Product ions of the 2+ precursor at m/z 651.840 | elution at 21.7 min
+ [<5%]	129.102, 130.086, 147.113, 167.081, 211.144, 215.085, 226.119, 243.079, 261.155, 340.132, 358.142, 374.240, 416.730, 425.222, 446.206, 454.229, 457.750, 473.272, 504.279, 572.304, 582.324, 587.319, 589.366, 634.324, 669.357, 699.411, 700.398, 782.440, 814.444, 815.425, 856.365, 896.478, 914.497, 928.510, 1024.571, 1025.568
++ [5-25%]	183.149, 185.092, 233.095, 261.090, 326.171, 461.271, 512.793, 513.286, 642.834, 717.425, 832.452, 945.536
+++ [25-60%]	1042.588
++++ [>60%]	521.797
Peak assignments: 147.113 y1 +K, 261.155 y2 +N, 374.240 y3 +L, 461.271 y4 +S, 589.366 y5 +K, 717.425 y6 +Q, 832.452 y7 +D, 416.730 y7++, 945.536 y8 +I, 473.272 y8++, 1042.588 y9 +P, 521.797 y9++, 587.319 y10++ +M, 261.090 b2 +EM, 358.142 b3 +P, 129.102 y1-H2O, 130.086 y1-NH3, 699.411 y6-H2O, 700.398 y6-NH3, 814.444 y7-H2O, 815.425 y7-NH3, 928.510 y8-NH3, 1024.571 y9-H2O, 1025.568 y9-NH3, 512.793 y9-H2O++, 513.286 y9-NH3++, 243.079 b2-H2O, 340.132 b3-H2O, 233.095 a2, 642.834 parent-H2O++, 183.149 PI-CO internal, 211.144 PI internal, 326.171 PID internal, 454.229 PIDQ internal, 582.324 PIDQK internal, 669.357 PIDQKS internal
What it could be:
1. EMPIDQKSLNK, 99%
PTMs: none; Elemental formula: C55H95N15O19S; Monoisotopic mass: 1301.6649 Da; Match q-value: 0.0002; Residues whose order the peaks leave open: none

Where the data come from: The sample: run type: standard; material: synthetic tryptic peptide pool. Acquisition details: instrument Orbitrap Fusion ETD, fragmentation HCD. Material: synthetic peptides.